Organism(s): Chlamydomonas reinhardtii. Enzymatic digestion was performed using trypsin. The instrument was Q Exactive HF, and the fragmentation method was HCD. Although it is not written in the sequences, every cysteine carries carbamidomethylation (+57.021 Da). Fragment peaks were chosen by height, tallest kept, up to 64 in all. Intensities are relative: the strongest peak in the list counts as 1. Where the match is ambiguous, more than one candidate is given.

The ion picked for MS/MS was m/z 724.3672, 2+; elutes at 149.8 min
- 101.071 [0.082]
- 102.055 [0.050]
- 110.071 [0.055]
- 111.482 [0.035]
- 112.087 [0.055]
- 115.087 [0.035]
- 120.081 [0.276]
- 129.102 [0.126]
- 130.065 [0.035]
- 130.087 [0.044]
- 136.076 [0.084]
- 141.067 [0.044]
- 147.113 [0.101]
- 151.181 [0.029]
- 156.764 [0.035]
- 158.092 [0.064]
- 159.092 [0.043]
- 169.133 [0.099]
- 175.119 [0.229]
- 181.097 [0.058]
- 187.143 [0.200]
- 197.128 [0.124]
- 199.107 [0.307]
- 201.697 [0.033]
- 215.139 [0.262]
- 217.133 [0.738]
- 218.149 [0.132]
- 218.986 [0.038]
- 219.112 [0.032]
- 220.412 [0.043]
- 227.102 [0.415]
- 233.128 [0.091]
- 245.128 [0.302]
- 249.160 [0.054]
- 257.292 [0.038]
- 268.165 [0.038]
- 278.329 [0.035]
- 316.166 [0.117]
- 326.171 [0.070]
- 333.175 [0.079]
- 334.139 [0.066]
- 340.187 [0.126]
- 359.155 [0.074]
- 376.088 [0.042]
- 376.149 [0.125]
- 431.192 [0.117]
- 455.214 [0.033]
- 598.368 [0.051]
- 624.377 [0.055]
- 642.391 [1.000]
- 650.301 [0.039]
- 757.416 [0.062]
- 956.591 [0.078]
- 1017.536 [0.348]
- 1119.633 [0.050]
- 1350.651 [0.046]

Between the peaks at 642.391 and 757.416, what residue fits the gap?
The gap comes to 115.025. The residue that fits is aspartate (D), residue mass 115.027.

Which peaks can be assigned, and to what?
112.09 [immonium R-NH3] | 120.08 [immonium F] | 136.08 [immonium Y] | 158.09 [y1-NH3] | 175.12 [y1] | 181.10 [internal PT-H2O] | 199.11 [internal PT] | 217.13 [a2] | 219.11 [internal FA] | 245.13 [b2] | 316.17 [b3] | 334.14 [internal FAD] | 376.15 [internal DPY] | 431.19 [b4] | 624.38 [y6-H2O] | 642.39 [y6] | 757.42 [y7] | 1017.54 [y9]

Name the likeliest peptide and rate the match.
  PFADPYDPTVGLR | confident

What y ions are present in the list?
y1, y6, y7 and y9.

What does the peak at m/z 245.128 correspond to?
m/z 245.128 is labelled b2, which refers to the first 2 residues (PF), charge 1+.

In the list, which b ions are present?
b2, b3 and b4.

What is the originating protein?
Spermatogenesis-associated protein 17 (CHLRE_11g482300v5, A0A2K3D8V0), residues 380 to 392.